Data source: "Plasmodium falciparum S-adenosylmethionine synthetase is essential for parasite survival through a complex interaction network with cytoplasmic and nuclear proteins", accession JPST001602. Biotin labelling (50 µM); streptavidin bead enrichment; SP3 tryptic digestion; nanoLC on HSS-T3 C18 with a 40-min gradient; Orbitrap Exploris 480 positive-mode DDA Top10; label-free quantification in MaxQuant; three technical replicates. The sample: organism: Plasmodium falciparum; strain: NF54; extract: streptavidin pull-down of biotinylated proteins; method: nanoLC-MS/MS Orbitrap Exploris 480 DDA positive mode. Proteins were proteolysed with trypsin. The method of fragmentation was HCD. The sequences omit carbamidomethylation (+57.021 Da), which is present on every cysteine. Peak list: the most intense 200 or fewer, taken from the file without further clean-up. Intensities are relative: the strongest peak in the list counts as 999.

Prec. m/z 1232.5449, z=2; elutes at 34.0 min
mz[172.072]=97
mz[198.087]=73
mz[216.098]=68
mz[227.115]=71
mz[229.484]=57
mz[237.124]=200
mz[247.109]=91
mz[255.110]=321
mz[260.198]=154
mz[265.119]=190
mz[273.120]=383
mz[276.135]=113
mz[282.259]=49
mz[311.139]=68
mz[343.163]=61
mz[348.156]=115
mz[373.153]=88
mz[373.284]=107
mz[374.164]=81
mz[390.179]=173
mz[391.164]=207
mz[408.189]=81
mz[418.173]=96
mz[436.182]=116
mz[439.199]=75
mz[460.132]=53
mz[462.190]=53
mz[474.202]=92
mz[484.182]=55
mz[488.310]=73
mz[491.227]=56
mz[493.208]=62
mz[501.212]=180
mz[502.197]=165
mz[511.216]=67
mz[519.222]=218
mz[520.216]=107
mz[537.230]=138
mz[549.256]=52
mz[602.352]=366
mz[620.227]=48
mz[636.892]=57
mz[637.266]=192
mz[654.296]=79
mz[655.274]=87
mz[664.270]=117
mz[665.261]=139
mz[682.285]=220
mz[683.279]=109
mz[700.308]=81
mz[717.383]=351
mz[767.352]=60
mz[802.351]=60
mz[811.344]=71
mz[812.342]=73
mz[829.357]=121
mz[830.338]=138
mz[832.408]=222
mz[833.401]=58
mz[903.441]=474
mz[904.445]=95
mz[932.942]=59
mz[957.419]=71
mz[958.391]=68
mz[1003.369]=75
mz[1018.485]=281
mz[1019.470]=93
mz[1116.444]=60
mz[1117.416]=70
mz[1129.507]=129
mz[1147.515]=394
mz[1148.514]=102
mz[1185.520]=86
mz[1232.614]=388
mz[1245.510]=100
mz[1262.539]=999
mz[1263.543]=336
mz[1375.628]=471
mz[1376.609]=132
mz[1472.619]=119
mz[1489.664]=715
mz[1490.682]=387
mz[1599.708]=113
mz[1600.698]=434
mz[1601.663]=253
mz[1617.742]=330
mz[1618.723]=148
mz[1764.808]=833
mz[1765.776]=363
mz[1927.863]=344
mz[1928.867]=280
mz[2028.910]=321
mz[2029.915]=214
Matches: {"GNTYTYFQNIDEDADDNDLLK": 0.99}
Matched intensity: 73% | Cleavages seen: 18 of 20
Fragment assignments:
b2: 172.072
internal-NT-H2O: 198.087
internal-NT: 216.098
internal-TY-CO: 237.124
internal-TY-H2O: 247.109
b3-H2O: 255.110
y2: 260.198
internal-TY: 265.119
b3: 273.120
internal-FQ: 276.135
internal-YF: 311.139
internal-NID: 343.163
y3: 373.284
internal-FQN: 390.179
a4: 408.189
b4-H2O: 418.173
b4: 436.182
internal-YFQ: 439.199
internal-DDND: 460.132
y4: 488.310
b5-H2O: 519.222
b5-NH3: 520.216
b5: 537.230
y5: 602.352
b6-H2O: 682.285
b6-NH3: 683.279
b6: 700.308
y6: 717.383
b7-H2O: 829.357
b7-NH3: 830.338
y7: 832.408
y8: 903.441
y8 iso1: 904.445
b8-H2O: 957.419
b8-NH3: 958.391
y9: 1018.485
y10-H2O: 1129.507
y10: 1147.515
y10 iso1: 1148.514
b10-NH3: 1185.520
y11-NH3: 1245.510
y11: 1262.539
y11 iso1: 1263.543
y12: 1375.628
y13-NH3: 1472.619
y13: 1489.664
y14-H2O: 1599.708
y14-NH3: 1600.698
y14: 1617.742
y15: 1764.808
y16: 1927.863
y16 iso1: 1928.867
y17: 2028.910
y17 iso1: 2029.915